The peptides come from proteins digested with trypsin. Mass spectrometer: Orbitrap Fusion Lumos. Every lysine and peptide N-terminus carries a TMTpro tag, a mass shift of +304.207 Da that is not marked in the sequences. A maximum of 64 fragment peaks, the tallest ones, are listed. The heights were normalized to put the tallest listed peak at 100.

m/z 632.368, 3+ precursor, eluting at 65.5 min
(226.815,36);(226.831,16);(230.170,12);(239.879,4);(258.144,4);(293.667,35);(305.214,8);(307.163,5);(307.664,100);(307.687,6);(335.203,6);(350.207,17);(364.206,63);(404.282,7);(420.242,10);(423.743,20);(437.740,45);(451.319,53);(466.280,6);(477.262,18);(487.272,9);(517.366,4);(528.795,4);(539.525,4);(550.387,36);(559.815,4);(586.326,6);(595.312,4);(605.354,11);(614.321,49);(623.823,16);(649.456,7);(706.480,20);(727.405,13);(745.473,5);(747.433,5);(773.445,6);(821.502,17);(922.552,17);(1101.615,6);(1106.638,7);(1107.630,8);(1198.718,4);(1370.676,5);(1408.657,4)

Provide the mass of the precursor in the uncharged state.
It comes to 1894.082 Da, via (m/z − 1.00728) × 3.

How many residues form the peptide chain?
It has 12 residues.

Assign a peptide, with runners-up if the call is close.
N[+0.9840]GHLFVTDGVVK - confident

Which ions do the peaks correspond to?
| m/z | ion |
|---|---|
| 307.664 | b3(2+) |
| 364.206 | b4(2+) |
| 451.319 | y1 |
| 614.321 | b3 |
| 437.740 | b5(2+) |
| 550.387 | y2 |
| 706.480 | y4 |
| 477.262 | b2 |
| 821.502 | y5 |
| 922.552 | y6 |
| 623.823 | b9(2+) |
| 727.405 | b4 |
| 420.242 | b1 |
| 487.272 | b6(2+) |
| 305.214 | whole tag |
| 649.456 | y3 |
| 586.326 | a3 |
| 528.795 | b7-H2O(2+) |
| 595.312 | b8(2+) |

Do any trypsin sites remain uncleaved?
No site was missed.